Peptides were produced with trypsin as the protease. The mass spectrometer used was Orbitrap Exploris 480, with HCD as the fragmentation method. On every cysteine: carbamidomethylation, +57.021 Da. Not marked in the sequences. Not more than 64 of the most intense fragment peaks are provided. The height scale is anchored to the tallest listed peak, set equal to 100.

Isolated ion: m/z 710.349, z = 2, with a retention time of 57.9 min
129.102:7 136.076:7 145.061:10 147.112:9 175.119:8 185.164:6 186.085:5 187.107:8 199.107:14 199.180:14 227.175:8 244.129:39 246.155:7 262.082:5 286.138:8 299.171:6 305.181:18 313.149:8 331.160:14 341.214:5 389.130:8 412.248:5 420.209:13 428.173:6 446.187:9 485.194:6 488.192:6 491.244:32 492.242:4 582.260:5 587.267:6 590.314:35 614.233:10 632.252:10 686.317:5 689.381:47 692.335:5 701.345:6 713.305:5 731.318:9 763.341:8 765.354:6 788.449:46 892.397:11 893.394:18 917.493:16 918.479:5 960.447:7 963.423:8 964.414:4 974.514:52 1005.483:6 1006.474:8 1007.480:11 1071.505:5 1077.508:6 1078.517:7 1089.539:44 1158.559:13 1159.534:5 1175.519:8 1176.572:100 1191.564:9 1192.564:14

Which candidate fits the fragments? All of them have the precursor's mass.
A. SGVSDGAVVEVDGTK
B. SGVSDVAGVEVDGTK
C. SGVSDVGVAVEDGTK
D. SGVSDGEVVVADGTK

Select D (SGVSDGEVVVADGTK). Count of matched b and y ions: 11 for A, 10 for B, 11 for C and 17 for D.

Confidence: 99%
Assignments: y1-H2O (129.102) | b2 (145.061) | y1 (147.112) | int. VS (187.107) | b3 (244.129) | int. GEV (286.138) | y3 (305.181) | b4-H2O (313.149) | b4 (331.160) | int. SDGE (389.130) | y4 (420.209) | b5-H2O (428.173) | b5 (446.187) | b6-H2O (485.194) | y5 (491.244) | y6 (590.314) | b7 (632.252) | y7 (689.381) | precursor-H2O(2+) (701.345) | b8-H2O (713.305) | b8 (731.318) | y8 (788.449) | y9 (917.493) | y10 (974.514) | y11 (1089.539) | y12-H2O (1158.559) | y12 (1176.572)